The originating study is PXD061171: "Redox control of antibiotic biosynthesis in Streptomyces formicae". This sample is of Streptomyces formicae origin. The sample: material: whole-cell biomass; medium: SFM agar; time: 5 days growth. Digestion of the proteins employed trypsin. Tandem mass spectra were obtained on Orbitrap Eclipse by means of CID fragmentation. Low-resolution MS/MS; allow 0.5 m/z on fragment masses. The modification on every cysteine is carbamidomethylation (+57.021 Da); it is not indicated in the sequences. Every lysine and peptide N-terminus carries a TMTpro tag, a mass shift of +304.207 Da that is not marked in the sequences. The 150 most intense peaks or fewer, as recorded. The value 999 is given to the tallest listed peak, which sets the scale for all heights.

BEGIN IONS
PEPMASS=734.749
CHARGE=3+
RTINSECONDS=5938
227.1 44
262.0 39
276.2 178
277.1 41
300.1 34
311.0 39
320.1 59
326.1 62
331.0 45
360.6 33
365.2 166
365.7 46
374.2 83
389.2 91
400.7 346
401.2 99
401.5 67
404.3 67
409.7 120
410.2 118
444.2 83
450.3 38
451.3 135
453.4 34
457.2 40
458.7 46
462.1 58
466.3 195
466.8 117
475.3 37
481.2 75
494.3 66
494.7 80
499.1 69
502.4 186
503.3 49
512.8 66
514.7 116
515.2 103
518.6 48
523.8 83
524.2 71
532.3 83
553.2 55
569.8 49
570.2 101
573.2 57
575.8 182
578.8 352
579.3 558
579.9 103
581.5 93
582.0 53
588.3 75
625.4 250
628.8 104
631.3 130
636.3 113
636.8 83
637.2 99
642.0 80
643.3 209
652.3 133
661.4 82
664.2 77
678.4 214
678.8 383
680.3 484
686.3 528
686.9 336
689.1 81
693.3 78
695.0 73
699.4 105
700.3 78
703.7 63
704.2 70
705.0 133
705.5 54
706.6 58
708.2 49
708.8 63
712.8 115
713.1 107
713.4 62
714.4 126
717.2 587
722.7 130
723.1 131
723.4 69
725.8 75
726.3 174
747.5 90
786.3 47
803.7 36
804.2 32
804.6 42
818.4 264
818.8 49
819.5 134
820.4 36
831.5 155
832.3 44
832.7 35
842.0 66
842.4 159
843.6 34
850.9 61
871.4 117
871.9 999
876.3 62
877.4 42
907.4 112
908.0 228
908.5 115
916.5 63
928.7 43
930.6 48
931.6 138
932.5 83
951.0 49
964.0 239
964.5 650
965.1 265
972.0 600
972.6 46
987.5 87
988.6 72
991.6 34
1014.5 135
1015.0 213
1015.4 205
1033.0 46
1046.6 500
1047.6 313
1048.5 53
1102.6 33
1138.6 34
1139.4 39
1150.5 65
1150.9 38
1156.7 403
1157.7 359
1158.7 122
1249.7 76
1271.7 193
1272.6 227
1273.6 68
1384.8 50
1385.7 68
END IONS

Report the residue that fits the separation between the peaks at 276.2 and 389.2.
They sit 113.0 apart, and that matches leucine or isoleucine (L/I) (residue mass 113.1).

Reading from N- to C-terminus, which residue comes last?
It is arginine (R).

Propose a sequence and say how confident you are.
VAGGGTALDPEVVTELLTR
Reliability: very high

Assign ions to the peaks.
964.5 b17++, 686.3 b12++, 1046.6 b9+, 1156.7 y10+, 1157.7 y10+ isotope, 578.8 y10++, 1047.6 b9+ isotope, 818.4 b7+, 1272.6 b11+, 1015.0 b18++, 1271.7 y11+, 502.4 y4+, 276.2 y2+, 831.5 y7+, 931.6 b8+, 631.3 y5+, 714.4 y6-H2O+, 636.3 y11++, 907.4 b16++, 389.2 y3+, 747.5 b6+, 523.8 b9++, 932.5 b8+ isotope, 532.3 b3+, 1273.6 b11+ isotope, 404.3 b1+, 1384.8 y12+, 503.3 y4+ isotope, 930.6 y8+, 832.3 y7+ isotope, 475.3 b2+

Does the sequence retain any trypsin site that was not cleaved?
The peptide contains none.

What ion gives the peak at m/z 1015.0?
m/z 1015.0 is b18++: the first 18 residues (VAGGGTALDPEVVTELLT), charge 2+.

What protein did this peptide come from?
Putative two-component system response regulator (KY5_3156c, A0A291Q9R4), residues 123 to 141.

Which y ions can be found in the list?
y2, y3, y4, y5, y7, y8, y10, y11 and y12.